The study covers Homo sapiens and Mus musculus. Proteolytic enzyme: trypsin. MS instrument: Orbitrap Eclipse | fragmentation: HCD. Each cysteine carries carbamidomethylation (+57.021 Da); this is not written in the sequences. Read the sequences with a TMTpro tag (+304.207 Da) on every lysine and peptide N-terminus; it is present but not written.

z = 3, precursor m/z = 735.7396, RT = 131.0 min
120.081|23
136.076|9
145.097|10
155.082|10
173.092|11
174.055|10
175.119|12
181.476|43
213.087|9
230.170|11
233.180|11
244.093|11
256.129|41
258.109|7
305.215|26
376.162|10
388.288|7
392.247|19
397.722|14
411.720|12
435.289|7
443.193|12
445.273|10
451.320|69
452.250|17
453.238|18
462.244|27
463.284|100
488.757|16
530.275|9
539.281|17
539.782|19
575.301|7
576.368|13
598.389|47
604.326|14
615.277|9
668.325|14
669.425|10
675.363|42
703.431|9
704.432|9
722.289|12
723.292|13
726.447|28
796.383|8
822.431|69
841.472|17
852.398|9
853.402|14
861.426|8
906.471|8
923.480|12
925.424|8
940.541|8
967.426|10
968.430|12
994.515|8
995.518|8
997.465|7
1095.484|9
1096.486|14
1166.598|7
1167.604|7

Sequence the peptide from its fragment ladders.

The precursor m/z of 735.7396 at charge 3+ translates to a neutral mass of 2204.197 Da.

From a start of water plus a proton (19.018), the y ions read from the C-terminal end:
y1 451.320: +432.302 = K(+304.21)
y2 598.389: +147.069 = F
y3 669.425: +71.036 = A
y4 726.447: +57.022 = G
y5 841.472: +115.025 = D
y6 940.541: +99.069 = V
Between the last y ion and the whole peptide (MH+): 1264.66 = a gap, not read here

Starting from a proton (1.007), the b series reads from the N-terminus:
b1 392.247: +391.240 = S with the terminal +304.21
b2 463.284: +71.037 = A
b4 675.363: +212.079 = possibly D + P
b5 822.431: +147.068 = F
b6 923.480: +101.049 = T
b7 994.515: +71.035 = A
b9 1166.598: +172.083 = possibly A + T

The complement of y 940.541 lies 99.07 from b 1166.598: V

These singly charged ions give only part of the sequence: SA(212.079 Da)FTA(172.083 Da)VVDGAFK.

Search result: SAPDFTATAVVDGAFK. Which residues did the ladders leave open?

212.079: PD, 212.080 by calculation
172.083: TA, 172.085 by calculation
The peptide's calculated mass is 2204.197 Da.

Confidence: 0.99
Fragment assignments: imm F (120.081), TA-28 internal (145.097), TA-18 internal (155.082), TA internal (173.092), PD internal (213.087), DGA internal (244.093), tag ion (305.215), b1 (392.247), a2 (435.289), b2-18 (445.273), y1 (451.320), b2 (463.284), y2 (598.389), y3 (669.425), b4 (675.363), y4 (726.447), b5 (822.431), y5 (841.472), b6 (923.480), y6 (940.541), b7 (994.515), b7 isotope (995.518), b9 (1166.598), b9 isotope (1167.604)